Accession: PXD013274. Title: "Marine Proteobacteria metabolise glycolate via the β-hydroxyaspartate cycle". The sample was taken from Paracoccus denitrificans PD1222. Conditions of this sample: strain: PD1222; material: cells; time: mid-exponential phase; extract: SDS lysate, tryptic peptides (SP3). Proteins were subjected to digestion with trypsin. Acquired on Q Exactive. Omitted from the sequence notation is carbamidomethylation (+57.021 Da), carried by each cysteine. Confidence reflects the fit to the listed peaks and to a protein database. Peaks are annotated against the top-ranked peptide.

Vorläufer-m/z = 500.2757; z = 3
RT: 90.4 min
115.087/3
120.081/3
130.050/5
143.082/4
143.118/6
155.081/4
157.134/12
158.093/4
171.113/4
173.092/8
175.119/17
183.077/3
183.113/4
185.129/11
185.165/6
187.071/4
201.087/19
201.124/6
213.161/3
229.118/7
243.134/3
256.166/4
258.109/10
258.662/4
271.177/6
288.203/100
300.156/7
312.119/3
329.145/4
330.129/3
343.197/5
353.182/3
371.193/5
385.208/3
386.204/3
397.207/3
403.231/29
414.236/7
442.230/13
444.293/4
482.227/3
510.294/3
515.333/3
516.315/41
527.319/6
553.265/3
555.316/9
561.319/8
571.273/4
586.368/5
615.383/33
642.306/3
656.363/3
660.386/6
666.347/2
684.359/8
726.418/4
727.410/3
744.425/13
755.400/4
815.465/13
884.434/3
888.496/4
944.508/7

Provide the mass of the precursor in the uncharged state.
Neutral mass = 3 × (m/z − 1.00728) = 1497.805 Da.

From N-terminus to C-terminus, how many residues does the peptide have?
Peptide length = 14 residues.

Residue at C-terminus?
Arginine [R].

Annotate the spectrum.
- y1 +R, 175.12
- y2 +L, 288.20
- y3 +D, 403.23
- y4 +I, 516.32
- y4^2, 258.66
- y5 +V, 615.38
- y6 +E, 744.43
- y7 +A, 815.47
- y8 +E, 944.51
- b2 +LA, 185.13
- b3 +A, 256.17
- b4 +E, 385.21
- b5 +G, 442.23
- b6 +I, 555.32
- b7 +E, 684.36
- b8 +A, 755.40
- b9 +E, 884.43
- y1-NH3, 158.09
- y2-NH3, 271.18
- y3-NH3, 386.20
- y6-H2O, 726.42
- b7-H2O, 666.35
- a2, 157.13
- a5, 414.24
- a6, 527.32
- a7, 656.36
- int(AA-CO), 115.09
- int(AA), 143.08
- int(GI-CO), 143.12
- int(GI), 171.11
- int(AE-CO), 173.09
- int(AE-H2O), 183.08
- int(VI-CO), 185.17
- int(EG), 187.07
- int(AE), 201.09
- int(EV-CO), 201.12
- int(VI), 213.16
- int(EV), 229.12
- int(IE), 243.13
- int(AEG), 258.11
- int(EGI), 300.16
- int(EAE-H2O), 312.12
- int(AAEG), 329.15
- int(EAE), 330.13
- int(AEGI), 371.19

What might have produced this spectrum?
  LAAEGIEAEVIDLR | confident

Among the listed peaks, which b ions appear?
b2, b3, b4, b5, b6, b7, b8 and b9.